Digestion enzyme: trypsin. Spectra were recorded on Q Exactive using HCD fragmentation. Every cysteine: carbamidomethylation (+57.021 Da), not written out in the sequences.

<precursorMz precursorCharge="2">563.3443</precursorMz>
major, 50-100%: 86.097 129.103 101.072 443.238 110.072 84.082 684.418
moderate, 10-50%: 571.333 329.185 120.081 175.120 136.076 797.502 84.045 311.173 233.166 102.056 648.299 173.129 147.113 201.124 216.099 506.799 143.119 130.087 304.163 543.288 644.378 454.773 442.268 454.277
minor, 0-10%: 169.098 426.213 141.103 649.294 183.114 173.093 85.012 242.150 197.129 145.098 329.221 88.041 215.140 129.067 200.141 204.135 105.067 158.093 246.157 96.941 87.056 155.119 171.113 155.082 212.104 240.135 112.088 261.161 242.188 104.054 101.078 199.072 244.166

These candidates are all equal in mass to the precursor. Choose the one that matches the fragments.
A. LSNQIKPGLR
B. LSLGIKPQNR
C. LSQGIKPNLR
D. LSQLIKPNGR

Option D. Matched b and y fragment ions: 3 for A, 3 for B, 5 for C and 9 for D.

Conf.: 99%
Interpreted peaks:
84.045 → Q-NH3 immonium
84.082 → K-NH3 immonium
86.097 → L/I immonium
87.056 → N immonium
101.072 → Q immonium
112.088 → R-NH3 immonium
158.093 → y1-NH3
173.129 → a2
175.120 → y1
183.114 → b2-H2O
201.124 → b2
311.173 → b3-H2O
329.185 → b3
426.213 → y4-NH3
442.268 → b4
443.238 → y4
454.773 → y8-NH3++
506.799 → y9++
571.333 → y5
684.418 → y6
797.502 → y7